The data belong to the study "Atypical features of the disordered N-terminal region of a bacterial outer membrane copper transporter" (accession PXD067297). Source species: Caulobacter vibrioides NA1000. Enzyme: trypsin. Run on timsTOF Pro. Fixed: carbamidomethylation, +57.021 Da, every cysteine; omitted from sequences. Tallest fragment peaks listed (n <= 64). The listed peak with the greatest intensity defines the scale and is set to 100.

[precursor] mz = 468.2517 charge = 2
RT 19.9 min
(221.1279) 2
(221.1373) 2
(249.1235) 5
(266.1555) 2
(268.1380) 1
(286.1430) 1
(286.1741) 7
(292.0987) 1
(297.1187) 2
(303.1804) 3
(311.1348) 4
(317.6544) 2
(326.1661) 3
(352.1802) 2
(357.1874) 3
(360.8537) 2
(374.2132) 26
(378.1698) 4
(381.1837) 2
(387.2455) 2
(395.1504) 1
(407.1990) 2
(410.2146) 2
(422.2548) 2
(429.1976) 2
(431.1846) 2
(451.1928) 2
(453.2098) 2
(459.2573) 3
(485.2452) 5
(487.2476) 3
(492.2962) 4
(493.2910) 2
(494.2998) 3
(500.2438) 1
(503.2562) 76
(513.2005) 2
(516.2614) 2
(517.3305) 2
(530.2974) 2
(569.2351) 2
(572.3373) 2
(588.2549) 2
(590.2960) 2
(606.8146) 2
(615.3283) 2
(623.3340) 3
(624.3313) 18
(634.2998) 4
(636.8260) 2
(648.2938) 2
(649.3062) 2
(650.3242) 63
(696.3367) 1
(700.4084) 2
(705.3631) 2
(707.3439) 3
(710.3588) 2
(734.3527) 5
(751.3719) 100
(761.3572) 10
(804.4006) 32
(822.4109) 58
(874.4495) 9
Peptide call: LATFEAQR, very strong
PTMs: none
Chemical formula: C41H66N12O13
Explained intensity: 74%
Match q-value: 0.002
Cleavage: one end was not made by the enzyme
Order taken from the database: Q7-R8
Assignments:
ion	m/z
y2+	303.1804
y3+	374.2132
y4+	503.2562
y5+	650.3242
y6+	751.3719
y7+	822.4109
b3+	286.1741
y3-NH3+	357.1874
y4-H2O+	485.2452
y6-NH3+	734.3527
y7-H2O+	804.4006
internal TF-CO	221.1279
internal TF	249.1235